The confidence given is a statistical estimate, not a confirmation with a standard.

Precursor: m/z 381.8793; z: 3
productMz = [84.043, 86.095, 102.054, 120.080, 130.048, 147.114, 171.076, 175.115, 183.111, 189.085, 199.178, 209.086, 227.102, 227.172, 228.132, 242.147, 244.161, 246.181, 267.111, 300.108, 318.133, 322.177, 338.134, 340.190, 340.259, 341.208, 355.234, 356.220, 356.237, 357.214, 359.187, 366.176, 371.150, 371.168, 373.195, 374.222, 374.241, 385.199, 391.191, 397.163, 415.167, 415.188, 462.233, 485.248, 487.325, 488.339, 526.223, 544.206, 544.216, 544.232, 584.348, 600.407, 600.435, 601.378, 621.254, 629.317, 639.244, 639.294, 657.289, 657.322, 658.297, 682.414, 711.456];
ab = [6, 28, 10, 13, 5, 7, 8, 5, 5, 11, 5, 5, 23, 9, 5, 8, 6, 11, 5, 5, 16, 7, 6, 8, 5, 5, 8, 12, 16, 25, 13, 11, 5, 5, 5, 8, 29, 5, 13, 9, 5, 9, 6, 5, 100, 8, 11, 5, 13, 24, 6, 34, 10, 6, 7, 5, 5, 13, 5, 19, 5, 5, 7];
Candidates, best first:
* STEPELIQVK: confident, 99%
Modified residues: none; Mass error: -1.9 ppm; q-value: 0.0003; Source protein: Neutral amino acid transporter B(0) (SLC1A5, Q15758); Residues whose order the peaks leave open: S1-T2
Peak assignments: L/I immonium at 86.095 | y1+ at 147.114 | b2-H2O+ at 171.076 | b2+ at 189.085 | int(EP) at 227.102 | y4++ at 244.161 | y2+ at 246.181 | b3+ at 318.133 | int(PEL-H2O) at 322.177 | int(PEL) at 340.190 | int(LIQ) at 355.234 | y6-H2O++ at 356.220 | y3-NH3+ at 357.214 | y3+ at 374.241 | b4+ at 415.188 | y4+ at 487.325 | b5-H2O+ at 526.223 | b5+ at 544.232 | y5+ at 600.407 | a6+ at 629.317 | b6-H2O+ at 639.294 | b6+ at 657.322

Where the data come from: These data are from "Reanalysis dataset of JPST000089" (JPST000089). The sample comes from Homo sapiens. The sample: strain: TIG-120; material: dermal fibroblast cells. Digest: trypsin. Note that the instrument was TripleTOF 5600.